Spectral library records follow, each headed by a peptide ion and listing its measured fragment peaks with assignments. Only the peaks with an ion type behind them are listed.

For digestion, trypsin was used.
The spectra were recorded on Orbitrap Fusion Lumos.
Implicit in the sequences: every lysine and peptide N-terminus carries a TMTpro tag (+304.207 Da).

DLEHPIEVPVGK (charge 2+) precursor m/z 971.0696
305.214 5 intact tag
340.186 5 internal PIE
420.241 20 b1
451.319 13 y1
508.341 25 y2
533.324 12 b2
569.807 8 b7++
607.410 6 y3
634.372 7 a3
662.368 45 b3
704.463 100 y4
771.433 24 a4
799.426 81 b4
803.533 20 y5
932.576 8 y6
962.063 10 precursor-H2O++
981.568 8 a6
1009.562 11 b6
1045.660 5 y7
1110.607 5 a7
1138.604 36 b7
1142.711 59 y8
1209.686 7 a8
1237.672 40 b8
1279.762 8 y9
1433.797 6 b10
Confidence: 0.99

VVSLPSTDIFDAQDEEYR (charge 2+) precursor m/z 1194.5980
175.118 11 y1
305.213 14 intact tag
338.181 25 y2
376.287 36 a1
401.165 7 internal PSTD
404.282 100 b1
467.223 11 y3
475.356 8 a2
503.350 63 b2
562.387 6 a3
572.372 18 b3-H2O
590.382 81 b3
596.264 46 y4
675.470 18 a4
685.455 32 b4-H2O
703.466 63 b4
711.289 7 y5
887.550 6 b6
910.386 81 y7
1025.410 6 y8
1103.624 9 b8
1172.476 5 y9
1186.090 14 precursor-NH3++
1285.567 27 y10
1286.569 31 y10 isotope
1685.721 43 y14
1885.840 8 y16
1984.900 10 y17
Confidence: 0.99

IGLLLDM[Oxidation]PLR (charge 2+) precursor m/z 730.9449
175.118 4 y1
305.213 4 intact tag
368.228 4 y3-NH3
385.255 4 y3
390.303 5 a1
418.298 9 b1
468.291 32 y4-CH4SO
475.319 2 b2
532.290 9 y4
560.408 2 a3
588.402 6 b3
698.944 100 precursor-CH4SO++
701.487 7 b4
809.485 2 y7-CH4SO
814.576 3 b5
901.602 2 a6
929.597 16 b6
979.590 9 y9-CH4SO
1012.635 3 b7-CH4SO
1043.583 2 y9
1076.632 2 b7
Confidence: 0.99

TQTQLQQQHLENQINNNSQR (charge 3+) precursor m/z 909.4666
110.071 39 imm H
175.119 16 y1
406.262 17 b1
534.320 30 b2
618.295 23 y5
635.370 31 b3
699.376 49 b9++
732.338 61 y6
733.856 22 y12++
755.917 19 b10++
756.420 20 b10++ isotope
763.426 87 b4
820.440 25 b11++
845.421 38 y7
876.511 71 b5
903.794 40 precursor-NH3+++
973.481 26 y8
1004.569 50 b6
1087.523 68 y9
1132.629 27 b7
1199.542 19 y10-NH3
1216.564 100 y10
1260.691 40 b8
1329.650 81 y11
1466.711 48 y12
1594.770 16 y13
Confidence: 0.99

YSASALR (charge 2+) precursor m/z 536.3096
175.119 100 y1
271.176 28 y2-NH3
305.215 24 intact tag
468.278 26 b1
527.302 16 precursor-H2O++
555.312 22 b2
604.338 28 y6
626.347 29 b3
695.371 32 b4-H2O
713.379 63 b4
756.420 23 a5
766.402 25 b5-H2O
784.415 74 b5
Confidence: 0.99

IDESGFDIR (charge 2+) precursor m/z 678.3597
175.119 13 y1
271.176 5 y2-NH3
288.202 100 y2
305.214 4 intact tag
320.123 1 internal GFD
386.202 2 y3-NH3
390.303 4 a1
418.298 8 b1
533.324 10 b2
607.318 1 y5
634.375 2 a3
662.366 5 b3
669.355 2 precursor-H2O++
694.349 8 y6
749.399 4 b4
805.384 2 y7-H2O
806.422 7 b5
823.393 19 y7
925.494 2 a6
938.417 4 y8
953.485 3 b6
1050.505 1 b7-H2O
1068.515 32 b7
Confidence: 0.99